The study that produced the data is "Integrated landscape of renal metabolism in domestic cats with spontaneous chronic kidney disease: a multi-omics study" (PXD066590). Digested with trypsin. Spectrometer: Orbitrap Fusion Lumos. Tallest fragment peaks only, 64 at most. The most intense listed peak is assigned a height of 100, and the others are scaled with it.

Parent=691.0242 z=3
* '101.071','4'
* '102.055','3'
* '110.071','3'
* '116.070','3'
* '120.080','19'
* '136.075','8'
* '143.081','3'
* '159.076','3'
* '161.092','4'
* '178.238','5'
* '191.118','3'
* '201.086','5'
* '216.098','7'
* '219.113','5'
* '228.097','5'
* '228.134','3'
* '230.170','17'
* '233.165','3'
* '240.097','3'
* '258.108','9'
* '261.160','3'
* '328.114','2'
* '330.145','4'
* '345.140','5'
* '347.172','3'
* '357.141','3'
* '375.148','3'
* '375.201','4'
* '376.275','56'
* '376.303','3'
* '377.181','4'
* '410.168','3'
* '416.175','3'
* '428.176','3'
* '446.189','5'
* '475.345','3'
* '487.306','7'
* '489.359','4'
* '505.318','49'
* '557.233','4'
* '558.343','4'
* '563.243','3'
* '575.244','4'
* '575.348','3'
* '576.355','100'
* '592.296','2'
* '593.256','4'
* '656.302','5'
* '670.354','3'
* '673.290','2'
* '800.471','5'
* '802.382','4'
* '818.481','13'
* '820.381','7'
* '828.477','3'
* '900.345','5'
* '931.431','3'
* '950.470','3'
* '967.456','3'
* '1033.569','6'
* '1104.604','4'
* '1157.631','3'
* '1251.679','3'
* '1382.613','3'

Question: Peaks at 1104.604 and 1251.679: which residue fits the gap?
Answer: Taking the difference yields 147.075, in agreement with phenylalanine (F), residue mass 147.068.

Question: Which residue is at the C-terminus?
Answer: Lysine, written K.

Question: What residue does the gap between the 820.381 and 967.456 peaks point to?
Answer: Taking the difference yields 147.075, in agreement with phenylalanine (F), residue mass 147.068.

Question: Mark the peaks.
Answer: imm Q at 101.071; imm E at 102.055; imm F at 120.080; internal-TG at 159.076; a2 at 161.092; internal-AF-CO at 191.118; internal-EA at 201.086; internal-SQ at 216.098; internal-AF at 219.113; b3-H2O at 228.097; internal-VQ at 228.134; tag ion at 230.170; internal-QE-H2O at 240.097; internal-QE at 258.108; internal-SQE at 345.140; internal-QFA at 347.172; b4-H2O at 357.141; b4 at 375.148; internal-FVQ at 375.201; y1 at 376.275; internal-ASQE at 416.175; b5-H2O at 428.176; b5 at 446.189; y2-H2O at 487.306; y2 at 505.318; y3-H2O at 558.343; b6-H2O at 575.244; y3 at 576.355; b6 at 593.256; y5-H2O at 800.471; b8-H2O at 802.382; y5 at 818.481; b8 at 820.381; b9 at 967.456; y7 at 1033.569; y8 at 1104.604; y9 at 1251.679; b13 at 1382.613

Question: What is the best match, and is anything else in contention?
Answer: STGEAFVQFASQEIAEK[TMT6plex]
Estimated confidence: 0.99

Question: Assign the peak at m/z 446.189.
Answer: The signal at m/z 446.189 corresponds to b5, namely the first 5 residues (STGEA), charge 1+.

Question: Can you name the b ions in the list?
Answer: b4, b5, b6, b8, b9 and b13.